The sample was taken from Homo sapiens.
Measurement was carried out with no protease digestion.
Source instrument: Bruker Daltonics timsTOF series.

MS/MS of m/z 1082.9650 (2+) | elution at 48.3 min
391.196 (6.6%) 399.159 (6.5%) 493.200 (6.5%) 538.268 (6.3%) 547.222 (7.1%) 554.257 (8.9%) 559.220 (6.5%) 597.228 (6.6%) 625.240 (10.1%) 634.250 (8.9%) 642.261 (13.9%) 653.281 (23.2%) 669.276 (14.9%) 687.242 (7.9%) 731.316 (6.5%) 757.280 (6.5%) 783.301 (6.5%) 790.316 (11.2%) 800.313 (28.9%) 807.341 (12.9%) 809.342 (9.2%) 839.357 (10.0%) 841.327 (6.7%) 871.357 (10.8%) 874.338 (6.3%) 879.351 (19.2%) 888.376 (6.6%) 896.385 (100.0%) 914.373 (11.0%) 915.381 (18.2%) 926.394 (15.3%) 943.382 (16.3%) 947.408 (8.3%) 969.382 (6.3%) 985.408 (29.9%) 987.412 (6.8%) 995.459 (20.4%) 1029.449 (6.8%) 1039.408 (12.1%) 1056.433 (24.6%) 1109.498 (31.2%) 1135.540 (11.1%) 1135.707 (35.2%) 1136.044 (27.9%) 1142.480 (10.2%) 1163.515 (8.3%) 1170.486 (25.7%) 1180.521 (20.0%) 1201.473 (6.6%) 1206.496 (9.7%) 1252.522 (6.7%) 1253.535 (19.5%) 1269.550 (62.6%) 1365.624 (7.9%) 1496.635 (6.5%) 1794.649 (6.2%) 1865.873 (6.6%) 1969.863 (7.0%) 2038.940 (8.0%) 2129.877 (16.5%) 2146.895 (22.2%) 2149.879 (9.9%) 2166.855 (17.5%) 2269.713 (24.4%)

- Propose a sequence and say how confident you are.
  #1 INYYDMNAANVGWNNSTFA (prob. 0.99)

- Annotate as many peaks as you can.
  653.28 -> y6; 839.36 -> y7; 896.39 -> y8; 995.46 -> y9; 1109.50 -> y10; 1180.52 -> y11; 1365.62 -> y13; 1496.64 -> y14; 391.20 -> b3; 554.26 -> b4; 669.28 -> b5; 800.31 -> b6; 914.37 -> b7; 985.41 -> b8; 1056.43 -> b9; 1170.49 -> b10; 1269.55 -> b11; 879.35 -> y8-NH3; 1163.52 -> y11-NH3; 783.30 -> b6-NH3; 1039.41 -> b9-NH3; 1252.52 -> b11-NH3; 1142.48 -> a10

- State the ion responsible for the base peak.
  The signal at m/z 896.385 corresponds to y8, namely the last 8 residues (GWNNSTFA), charge 1+.

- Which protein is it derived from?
  Macrophage migration inhibitory factor (MIF, P14174), residues 97 to 115.

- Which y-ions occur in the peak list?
  y6, y7, y8, y9, y10, y11, y13 and y14.

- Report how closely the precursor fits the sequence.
  Calculated m/z 1082.9733 implies an error of -7.6 ppm.